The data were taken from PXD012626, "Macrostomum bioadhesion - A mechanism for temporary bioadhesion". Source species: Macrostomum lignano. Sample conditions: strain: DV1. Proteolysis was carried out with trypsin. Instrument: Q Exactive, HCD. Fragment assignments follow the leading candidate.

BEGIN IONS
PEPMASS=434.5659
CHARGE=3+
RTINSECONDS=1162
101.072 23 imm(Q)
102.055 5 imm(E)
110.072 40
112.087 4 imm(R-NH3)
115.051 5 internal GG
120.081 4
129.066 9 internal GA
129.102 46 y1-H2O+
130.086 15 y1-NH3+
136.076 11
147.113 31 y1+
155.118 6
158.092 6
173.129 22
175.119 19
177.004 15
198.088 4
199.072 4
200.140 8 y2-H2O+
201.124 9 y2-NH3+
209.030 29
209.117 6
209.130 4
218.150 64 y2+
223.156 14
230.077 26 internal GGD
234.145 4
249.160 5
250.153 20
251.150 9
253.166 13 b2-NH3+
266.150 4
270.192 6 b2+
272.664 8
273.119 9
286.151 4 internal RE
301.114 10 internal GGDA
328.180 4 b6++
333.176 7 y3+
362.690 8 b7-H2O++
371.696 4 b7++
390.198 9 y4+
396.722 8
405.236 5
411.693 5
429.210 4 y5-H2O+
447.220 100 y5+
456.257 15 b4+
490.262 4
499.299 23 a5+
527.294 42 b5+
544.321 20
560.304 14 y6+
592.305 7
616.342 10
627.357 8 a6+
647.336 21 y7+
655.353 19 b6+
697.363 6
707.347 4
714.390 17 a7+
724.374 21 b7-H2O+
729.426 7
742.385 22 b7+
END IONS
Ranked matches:
#1 LREGAQSIGGDAK	99%
Modified residues: none | Formula: C53H92N18O20 | Explained intensity: 66% | Cleavages seen: 10 of 12 | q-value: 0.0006 | Measured neutral mass: 1300.676 Da | Residues whose order the peaks leave open: L1-R2, E3-G4